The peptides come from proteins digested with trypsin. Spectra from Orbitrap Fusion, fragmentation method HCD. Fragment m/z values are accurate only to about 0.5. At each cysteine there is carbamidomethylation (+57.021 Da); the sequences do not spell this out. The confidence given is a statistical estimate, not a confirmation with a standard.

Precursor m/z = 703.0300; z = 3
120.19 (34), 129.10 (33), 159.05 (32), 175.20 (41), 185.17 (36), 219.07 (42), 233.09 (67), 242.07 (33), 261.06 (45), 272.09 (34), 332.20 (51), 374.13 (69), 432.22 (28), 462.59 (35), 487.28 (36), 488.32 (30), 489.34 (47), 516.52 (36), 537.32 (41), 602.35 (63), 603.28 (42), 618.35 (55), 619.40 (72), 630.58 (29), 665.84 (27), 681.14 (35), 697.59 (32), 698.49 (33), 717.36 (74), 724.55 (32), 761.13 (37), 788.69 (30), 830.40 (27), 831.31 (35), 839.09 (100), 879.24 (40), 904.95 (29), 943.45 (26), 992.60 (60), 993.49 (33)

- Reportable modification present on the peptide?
  No, none.

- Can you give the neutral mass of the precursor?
  Computed: 2106.068 Da. Method: (m/z − 1.00728) × 3.

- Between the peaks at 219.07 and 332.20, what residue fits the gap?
  The residue mass of leucine or isoleucine (L/I) is 113.08, which matches the gap of 113.13.

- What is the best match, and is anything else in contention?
  FAIVTGASTGIGYHLAACAAR [confident]

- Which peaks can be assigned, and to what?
  y1 at 175.20; y6 at 619.40; y13^2 at 681.14; y14^2 at 724.55; y16^2 at 788.69; y17^2 at 839.09; b2 at 219.07; b3 at 332.20; y12^2 or y19^3 at 630.58; F immonium at 120.19

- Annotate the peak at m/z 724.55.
  It is y14^2 at m/z 724.55: the last 14 residues (STGIGYHLAACAAR), charge 2+.